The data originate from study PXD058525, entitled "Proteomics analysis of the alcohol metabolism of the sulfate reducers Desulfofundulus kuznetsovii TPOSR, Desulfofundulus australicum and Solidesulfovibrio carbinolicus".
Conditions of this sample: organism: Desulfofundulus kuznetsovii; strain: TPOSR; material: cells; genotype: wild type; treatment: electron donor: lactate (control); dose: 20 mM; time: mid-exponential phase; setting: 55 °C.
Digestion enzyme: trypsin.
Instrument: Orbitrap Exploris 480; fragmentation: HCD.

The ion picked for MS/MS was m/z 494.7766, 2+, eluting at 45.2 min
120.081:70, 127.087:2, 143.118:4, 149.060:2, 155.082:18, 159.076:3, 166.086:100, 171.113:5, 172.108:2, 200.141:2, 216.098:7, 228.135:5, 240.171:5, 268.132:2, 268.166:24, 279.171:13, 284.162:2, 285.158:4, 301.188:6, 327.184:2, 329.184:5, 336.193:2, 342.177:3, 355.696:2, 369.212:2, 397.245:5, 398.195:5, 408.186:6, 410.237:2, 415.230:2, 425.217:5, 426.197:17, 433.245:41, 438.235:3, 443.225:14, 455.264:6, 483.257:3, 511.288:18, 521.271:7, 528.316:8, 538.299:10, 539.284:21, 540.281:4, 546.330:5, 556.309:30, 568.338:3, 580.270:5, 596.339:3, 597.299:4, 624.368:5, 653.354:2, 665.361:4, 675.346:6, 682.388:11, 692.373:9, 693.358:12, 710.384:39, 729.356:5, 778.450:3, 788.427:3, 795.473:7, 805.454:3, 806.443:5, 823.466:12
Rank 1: TGGLNLPGLF (possible); else TGGLNIPGLF (possible)
The sequence fits with Ile and with Leu.
Ions assigned (first sequence): 120.08 is Imm-F; 127.09 is PG-CO internal; 143.12 is GL-CO internal; 155.08 is PG internal; 159.08 is b2; 166.09 is y1; 171.11 is GL internal; 200.14 is LN-CO internal; 216.10 is b3; 228.14 is LN internal; 268.17 is LPG internal; 279.17 is y2; 285.16 is GLN internal; 301.19 is a4; 329.18 is b4; 336.19 is y3; 342.18 is GGLN internal; 415.23 is a5; 425.22 is b5-H2O; 426.20 is b5-NH3; 433.25 is y4; 443.23 is b5; 528.32 is a6; 538.30 is b6-H2O; 539.28 is b6-NH3; 546.33 is y5; 556.31 is b6; 682.39 is a8; 692.37 is b8-H2O; 693.36 is b8-NH3; 710.38 is b8; 795.47 is a9; 805.45 is b9-H2O; 806.44 is b9-NH3; 823.47 is b9